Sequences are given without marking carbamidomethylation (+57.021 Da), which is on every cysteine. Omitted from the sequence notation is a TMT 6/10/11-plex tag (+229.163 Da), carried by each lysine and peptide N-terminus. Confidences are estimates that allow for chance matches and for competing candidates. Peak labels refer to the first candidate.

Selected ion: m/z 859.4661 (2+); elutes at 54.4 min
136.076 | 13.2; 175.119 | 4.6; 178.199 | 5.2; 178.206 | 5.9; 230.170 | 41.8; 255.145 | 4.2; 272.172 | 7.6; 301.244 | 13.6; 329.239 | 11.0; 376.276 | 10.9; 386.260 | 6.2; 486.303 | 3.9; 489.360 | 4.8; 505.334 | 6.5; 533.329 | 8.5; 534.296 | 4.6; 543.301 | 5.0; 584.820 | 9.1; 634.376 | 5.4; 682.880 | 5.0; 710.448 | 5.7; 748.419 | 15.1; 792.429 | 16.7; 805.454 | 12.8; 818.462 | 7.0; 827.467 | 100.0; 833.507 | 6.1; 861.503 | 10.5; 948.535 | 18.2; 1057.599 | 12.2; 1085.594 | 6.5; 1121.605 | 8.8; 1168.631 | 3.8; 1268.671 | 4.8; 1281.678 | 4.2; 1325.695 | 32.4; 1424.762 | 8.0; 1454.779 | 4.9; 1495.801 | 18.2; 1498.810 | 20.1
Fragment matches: 175.12: y1+ +R, 272.17: y2+ +P, 486.30: y4+ +LT, 329.24: b1+ +V, 386.26: b2+ +G, 533.33: b3+ +F, 634.38: b4+ +T, 748.42: b5+ +N, 861.50: b6+ +I, 948.54: b7+ +S, 1085.59: b8+ +H, 543.30: b8++, 255.15: y2-NH3+, 1121.61: y10-CH4SO+, 1268.67: y11-CH4SO+, 1325.70: y12-CH4SO+, 534.30: b8-H2O++, 1168.63: b9-CH4SO+, 301.24: a1+, 505.33: a3+, 833.51: a6+, 1057.60: a8+, 827.47: p-CH4SO++, 230.17: intact tag
Peptide candidates:
- VGFTNISHM[Oxidation]LTPR [0.99]
Mods: oxidation on M9; Monoisotopic mass: 1716.9184 Da; Cleavages seen: 11 of 12; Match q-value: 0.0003; Protein match: Dimethylglycine dehydrogenase, mitochondrial (Dmgdh, Q9DBT9); Neutral mass: 1716.918 Da; Order not shown by the fragments: L10-T11

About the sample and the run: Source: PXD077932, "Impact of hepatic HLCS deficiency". The analysed material came from Mus musculus. Recorded for this sample: run type: fraction series; material: liver; genotype: Hlcs floxed; time: 24 h fasted; tmt mix: eGFP-injected control and iCre-injected Hlcs liver knockout; fraction: 10. Digest: trypsin. MS instrument: Orbitrap Fusion Lumos | fragmentation: HCD.